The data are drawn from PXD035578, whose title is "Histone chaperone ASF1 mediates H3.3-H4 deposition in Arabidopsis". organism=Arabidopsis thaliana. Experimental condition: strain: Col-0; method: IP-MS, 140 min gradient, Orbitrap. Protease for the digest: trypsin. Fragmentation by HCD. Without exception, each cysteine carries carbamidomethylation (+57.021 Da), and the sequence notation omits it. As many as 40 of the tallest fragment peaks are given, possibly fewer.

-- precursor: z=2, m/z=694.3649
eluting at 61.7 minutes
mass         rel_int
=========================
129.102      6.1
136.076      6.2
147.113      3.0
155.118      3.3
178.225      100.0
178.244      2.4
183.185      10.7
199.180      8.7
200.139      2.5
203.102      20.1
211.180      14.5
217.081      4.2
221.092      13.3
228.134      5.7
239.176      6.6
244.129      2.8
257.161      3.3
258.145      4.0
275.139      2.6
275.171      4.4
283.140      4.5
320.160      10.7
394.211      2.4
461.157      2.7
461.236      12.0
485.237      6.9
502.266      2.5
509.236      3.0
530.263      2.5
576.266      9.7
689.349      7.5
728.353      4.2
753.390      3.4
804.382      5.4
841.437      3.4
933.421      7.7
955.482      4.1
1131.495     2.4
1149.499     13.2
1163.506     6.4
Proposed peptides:
1. YGVINLDKPANPS [high, 99%]
PTMs: none
Explained intensity: 22%
Bonds covered: 7 of 12
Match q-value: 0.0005
Precursor neutral mass: 1386.715 Da
Fragment matches:
* 203.102 = y(2)
* 485.237 = y(5)
* 728.353 = y(7)
* 841.437 = y(8)
* 955.482 = y(9)
* 221.092 = b(2)
* 320.160 = b(3)
* 530.263 = b(5)-NH3
* 283.140 = internal PAN
* 136.076 = imm Y